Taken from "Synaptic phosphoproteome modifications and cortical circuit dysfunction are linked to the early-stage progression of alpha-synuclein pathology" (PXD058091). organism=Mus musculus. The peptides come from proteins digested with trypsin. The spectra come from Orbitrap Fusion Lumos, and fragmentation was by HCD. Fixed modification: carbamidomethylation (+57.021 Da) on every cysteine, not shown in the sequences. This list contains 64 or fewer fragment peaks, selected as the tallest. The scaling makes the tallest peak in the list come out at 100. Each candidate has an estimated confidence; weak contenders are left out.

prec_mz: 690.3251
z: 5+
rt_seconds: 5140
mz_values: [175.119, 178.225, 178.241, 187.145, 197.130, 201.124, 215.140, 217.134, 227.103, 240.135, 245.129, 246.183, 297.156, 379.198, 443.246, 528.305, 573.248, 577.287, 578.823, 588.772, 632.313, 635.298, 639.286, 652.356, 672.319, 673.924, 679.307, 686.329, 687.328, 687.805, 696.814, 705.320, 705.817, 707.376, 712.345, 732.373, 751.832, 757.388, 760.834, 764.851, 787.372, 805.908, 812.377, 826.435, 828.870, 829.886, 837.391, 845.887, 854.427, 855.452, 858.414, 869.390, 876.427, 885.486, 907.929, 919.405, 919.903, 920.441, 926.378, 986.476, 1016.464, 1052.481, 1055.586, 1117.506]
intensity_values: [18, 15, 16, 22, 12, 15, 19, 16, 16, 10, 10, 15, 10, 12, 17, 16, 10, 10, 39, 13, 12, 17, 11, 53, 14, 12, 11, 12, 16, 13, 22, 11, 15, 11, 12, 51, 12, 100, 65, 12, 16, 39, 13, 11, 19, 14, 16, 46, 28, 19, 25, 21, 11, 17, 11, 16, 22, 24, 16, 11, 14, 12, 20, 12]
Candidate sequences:
1. EGSSHNWQHITDQIGM[Oxidation]FCFTGLKPEQVER - very high, 99%
Source protein: Aspartate aminotransferase, mitochondrial (Got2, P05202)
Residues: 365-393
Precursor neutral mass: 3446.589 Da
Assigned peaks: 175.119 -> y1; 187.145 -> int. IT-CO; 197.130 -> int. IT-H2O; 215.140 -> int. IT; 227.103 -> int. PE; 379.198 -> y6++; 443.246 -> y7++; 578.823 -> y10++; 639.286 -> b11++; 652.356 -> y11++; 687.805 -> b12-H2O++; 732.373 -> y12++; 751.832 -> b13-H2O++; 757.388 -> y6; 760.834 -> b13++; 805.908 -> y13++; 845.887 -> b15++; 885.486 -> y7; 907.929 -> y15++; 919.405 -> b16++; 919.903 -> b16++ M+1; 926.378 -> b8; 1055.586 -> y9